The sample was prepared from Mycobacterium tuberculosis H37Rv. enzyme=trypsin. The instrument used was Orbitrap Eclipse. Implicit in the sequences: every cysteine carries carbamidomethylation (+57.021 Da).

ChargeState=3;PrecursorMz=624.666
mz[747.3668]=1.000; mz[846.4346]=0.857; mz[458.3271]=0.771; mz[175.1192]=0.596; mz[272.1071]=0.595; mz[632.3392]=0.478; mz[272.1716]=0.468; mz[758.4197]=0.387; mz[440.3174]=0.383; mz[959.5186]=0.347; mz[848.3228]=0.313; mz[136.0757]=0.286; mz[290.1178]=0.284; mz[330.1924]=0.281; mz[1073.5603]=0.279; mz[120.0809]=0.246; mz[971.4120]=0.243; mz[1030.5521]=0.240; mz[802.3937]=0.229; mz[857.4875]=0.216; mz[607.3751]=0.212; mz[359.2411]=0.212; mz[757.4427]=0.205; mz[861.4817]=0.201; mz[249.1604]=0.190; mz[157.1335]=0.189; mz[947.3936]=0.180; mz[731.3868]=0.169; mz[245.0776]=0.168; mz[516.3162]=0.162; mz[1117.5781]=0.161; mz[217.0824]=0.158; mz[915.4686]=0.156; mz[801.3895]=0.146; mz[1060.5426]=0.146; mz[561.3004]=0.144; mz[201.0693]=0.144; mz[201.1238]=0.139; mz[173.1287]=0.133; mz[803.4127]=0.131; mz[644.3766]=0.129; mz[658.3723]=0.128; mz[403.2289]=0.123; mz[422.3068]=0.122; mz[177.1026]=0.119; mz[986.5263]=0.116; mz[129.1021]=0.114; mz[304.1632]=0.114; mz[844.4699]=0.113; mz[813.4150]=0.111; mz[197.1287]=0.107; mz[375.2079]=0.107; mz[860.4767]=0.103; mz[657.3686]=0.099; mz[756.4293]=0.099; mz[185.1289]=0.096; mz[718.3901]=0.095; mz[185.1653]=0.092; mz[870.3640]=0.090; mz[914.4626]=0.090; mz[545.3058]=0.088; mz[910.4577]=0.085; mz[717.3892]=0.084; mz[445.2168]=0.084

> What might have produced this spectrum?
{"IANGSGVTVSEVNQLVER": 0.99}

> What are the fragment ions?
- a2, 157.1335
- y1, 175.1192
- b2, 185.1289
- y2, 304.1632
- y3, 403.2289
- y4, 516.3162
- y5, 644.3766
- y6, 758.4197
- y7, 857.4875
- y8, 986.5263
- y9, 1073.5603

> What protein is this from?
Signal recognition particle protein (ffh, P9WGD7), residues 406 to 423.